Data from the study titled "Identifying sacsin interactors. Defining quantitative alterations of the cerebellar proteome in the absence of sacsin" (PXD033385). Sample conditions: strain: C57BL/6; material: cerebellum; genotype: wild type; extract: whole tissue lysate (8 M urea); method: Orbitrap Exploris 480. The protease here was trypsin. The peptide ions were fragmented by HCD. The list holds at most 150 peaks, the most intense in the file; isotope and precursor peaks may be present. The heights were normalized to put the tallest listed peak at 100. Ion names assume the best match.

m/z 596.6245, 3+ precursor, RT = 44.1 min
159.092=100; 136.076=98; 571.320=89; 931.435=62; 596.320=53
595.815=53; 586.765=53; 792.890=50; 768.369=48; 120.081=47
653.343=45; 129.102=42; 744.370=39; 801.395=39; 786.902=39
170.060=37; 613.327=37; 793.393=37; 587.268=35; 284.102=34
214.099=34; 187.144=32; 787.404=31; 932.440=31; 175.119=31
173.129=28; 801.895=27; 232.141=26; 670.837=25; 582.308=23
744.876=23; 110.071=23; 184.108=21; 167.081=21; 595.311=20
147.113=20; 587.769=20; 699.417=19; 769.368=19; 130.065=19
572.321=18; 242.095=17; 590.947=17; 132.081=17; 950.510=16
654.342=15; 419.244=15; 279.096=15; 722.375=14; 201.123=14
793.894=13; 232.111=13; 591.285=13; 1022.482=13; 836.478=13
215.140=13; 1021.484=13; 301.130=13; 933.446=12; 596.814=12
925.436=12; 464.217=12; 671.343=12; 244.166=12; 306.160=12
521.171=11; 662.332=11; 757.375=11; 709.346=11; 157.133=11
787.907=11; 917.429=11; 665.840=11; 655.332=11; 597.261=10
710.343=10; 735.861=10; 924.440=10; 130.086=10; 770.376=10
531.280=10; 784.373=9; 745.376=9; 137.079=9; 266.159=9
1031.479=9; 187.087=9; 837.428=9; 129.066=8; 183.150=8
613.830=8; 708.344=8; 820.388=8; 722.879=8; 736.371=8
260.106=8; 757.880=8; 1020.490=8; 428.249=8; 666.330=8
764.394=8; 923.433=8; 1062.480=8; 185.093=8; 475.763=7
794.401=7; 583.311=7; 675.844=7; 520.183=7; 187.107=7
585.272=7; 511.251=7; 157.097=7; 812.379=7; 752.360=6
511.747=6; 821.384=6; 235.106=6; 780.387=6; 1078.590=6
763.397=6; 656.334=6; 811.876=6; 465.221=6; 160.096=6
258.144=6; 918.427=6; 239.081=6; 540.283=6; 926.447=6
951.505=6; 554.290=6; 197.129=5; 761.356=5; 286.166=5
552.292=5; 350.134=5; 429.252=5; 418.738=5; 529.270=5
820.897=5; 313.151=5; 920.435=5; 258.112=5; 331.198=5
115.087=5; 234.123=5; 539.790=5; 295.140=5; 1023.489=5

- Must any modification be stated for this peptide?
  No.

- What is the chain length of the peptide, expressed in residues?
  14 residues in total.

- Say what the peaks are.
  175.119 [y1]; 232.141 [y2]; 571.320 [y5]; 286.166 [y5²⁺]; 699.417 [y6]; 836.478 [y7]; 418.738 [y7²⁺]; 950.510 [y8]; 475.763 [y8²⁺]; 1078.590 [y9]; 539.790 [y9²⁺]; 613.327 [y10²⁺]; 670.837 [y11²⁺]; 744.370 [y12²⁺]; 801.395 [y13²⁺]; 301.130 [b2]; 554.290 [y5-NH3]; 531.280 [y9-NH3²⁺]; 662.332 [y11-NH3²⁺]; 735.861 [y12-NH3²⁺]; 792.890 [y13-NH3²⁺]; 284.102 [b2-NH3]; 590.947 [parent-NH3³⁺]; 110.071 [H immonium]; 120.081 [F immonium]; 159.092 [W immonium]; 160.096 [W immonium 13C]; 572.321 [y5 13C]; 591.285 [parent-NH3³⁺ 13C]; 613.830 [y10²⁺ 13C]; 671.343 [y11²⁺ 13C]; 744.876 [y12²⁺ 13C]; 745.376 [y12²⁺ 13C2]; 793.393 [y13-NH3²⁺ 13C]; 793.894 [y13-NH3²⁺ 13C2]; 794.401 [y13-NH3²⁺ 13C3]; 801.895 [y13²⁺ 13C]; 951.505 [y8 13C]

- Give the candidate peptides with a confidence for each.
  WNFDFQNHKPLEGR
Probability correct: 99%
Runners-up: none close

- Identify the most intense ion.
  The peak at m/z 159.092 belongs to W immonium, i.e. the immonium ion of tryptophan.